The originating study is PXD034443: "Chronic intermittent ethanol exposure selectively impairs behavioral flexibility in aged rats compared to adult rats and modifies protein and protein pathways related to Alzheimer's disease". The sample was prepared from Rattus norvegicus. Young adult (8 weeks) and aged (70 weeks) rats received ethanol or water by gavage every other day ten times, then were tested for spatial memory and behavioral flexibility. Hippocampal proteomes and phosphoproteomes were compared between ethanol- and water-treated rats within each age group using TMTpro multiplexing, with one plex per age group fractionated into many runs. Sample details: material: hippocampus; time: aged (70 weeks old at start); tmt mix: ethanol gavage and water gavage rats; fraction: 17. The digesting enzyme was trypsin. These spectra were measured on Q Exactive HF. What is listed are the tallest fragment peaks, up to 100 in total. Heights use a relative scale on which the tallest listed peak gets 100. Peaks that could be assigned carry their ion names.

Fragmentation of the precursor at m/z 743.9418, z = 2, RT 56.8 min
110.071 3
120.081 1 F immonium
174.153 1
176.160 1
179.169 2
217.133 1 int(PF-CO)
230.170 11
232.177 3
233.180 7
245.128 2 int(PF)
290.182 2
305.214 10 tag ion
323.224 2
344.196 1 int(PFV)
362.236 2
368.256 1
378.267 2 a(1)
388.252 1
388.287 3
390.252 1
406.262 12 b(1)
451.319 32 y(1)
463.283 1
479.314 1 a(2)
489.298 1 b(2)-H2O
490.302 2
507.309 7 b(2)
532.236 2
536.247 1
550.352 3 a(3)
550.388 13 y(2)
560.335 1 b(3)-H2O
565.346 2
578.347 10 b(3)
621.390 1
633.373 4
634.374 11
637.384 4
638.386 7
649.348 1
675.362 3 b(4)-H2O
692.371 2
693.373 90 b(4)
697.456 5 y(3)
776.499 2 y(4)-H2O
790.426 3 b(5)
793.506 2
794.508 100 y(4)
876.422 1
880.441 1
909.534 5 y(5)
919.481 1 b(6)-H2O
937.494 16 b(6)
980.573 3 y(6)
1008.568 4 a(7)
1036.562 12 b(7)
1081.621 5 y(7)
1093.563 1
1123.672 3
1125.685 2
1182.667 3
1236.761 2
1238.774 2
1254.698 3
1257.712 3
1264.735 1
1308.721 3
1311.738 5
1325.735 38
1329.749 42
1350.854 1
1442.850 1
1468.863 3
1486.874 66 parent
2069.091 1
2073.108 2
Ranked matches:
* [TMTpro]-TTADPFVK[TMTpro] (99%)
Molecular formula: C56[13C]14H113N11[15N]4O19
Calculated monoisotopic mass: 1485.8688 Da
Backbone bonds with an ion: 7 of 7
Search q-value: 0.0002
From protein: Synaptotagmin-12 (Syt12, P97610)
Location: 317-324
Organism: Rattus norvegicus
Neutral mass: 1485.869 Da
Residues the ladder does not order: none